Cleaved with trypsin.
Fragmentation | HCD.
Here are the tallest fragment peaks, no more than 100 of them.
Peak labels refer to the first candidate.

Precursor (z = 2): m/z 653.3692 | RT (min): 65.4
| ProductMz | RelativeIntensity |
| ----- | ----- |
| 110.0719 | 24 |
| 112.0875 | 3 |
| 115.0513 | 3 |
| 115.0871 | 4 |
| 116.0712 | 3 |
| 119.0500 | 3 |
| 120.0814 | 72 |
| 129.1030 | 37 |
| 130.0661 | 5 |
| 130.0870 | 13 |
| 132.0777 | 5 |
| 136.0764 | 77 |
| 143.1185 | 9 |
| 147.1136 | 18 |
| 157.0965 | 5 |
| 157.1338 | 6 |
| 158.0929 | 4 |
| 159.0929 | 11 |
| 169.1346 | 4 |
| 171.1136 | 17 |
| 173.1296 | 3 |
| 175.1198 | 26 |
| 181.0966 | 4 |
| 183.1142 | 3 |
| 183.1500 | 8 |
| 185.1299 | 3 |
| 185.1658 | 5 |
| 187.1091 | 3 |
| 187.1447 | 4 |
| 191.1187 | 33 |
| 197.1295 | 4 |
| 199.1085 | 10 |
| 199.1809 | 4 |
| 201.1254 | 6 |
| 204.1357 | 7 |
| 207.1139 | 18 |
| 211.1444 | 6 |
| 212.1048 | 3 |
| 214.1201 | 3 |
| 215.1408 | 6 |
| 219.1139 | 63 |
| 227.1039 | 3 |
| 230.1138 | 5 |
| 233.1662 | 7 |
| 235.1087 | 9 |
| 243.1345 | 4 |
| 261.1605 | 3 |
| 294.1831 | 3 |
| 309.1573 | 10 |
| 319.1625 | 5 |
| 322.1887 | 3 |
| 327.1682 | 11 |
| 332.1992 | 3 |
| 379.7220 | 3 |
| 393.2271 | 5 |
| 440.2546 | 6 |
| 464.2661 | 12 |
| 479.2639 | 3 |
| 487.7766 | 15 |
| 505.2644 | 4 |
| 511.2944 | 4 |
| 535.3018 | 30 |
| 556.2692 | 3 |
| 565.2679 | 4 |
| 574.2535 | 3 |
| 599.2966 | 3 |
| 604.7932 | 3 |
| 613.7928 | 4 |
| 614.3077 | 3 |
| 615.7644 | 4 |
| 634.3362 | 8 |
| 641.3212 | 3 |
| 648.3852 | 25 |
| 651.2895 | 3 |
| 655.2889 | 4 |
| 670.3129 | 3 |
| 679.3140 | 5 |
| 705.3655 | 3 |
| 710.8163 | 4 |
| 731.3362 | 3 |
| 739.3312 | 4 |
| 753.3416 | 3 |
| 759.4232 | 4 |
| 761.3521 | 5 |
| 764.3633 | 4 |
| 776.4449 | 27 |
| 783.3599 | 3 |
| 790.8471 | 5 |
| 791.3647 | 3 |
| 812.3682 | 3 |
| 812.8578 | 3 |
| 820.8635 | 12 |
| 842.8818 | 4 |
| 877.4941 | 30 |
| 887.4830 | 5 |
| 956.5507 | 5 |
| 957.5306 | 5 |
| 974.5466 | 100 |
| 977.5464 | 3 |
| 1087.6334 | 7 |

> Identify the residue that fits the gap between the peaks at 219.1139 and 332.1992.
It works out to 113.0853, which fits leucine or isoleucine (L/I) (residue mass 113.0841).

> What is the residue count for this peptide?
12 residues.

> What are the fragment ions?
112.0875  immonium R-NH3
120.0814  immonium F
157.1338  int AL-CO
158.0929  y1-NH3
171.1136  int PT-CO
175.1198  y1
181.0966  int PT-H2O
183.1500  int LP-CO
185.1299  int AL
191.1187  a2
199.1085  int PT
211.1444  int LP
212.1048  int TQ-H2O
214.1201  int AAA
219.1139  b2
230.1138  int TQ
309.1573  int PTQ-H2O
322.1887  y2
327.1682  int PTQ
332.1992  b3
393.2271  y3
440.2546  int LPTQ
464.2661  y4
479.2639  y9-NH3++
487.7766  y9++
535.3018  y5
648.3852  y6
759.4232  y7-NH3
776.4449  y7
877.4941  y8
974.5466  y9
1087.6334  y10

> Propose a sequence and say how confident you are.
1. FALPTQLAAAFR (99%)

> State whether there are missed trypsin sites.
No site was missed.

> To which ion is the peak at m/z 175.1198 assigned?
The peak at m/z 175.1198 is the ion y1, which here means the last residue (R), charge 1+.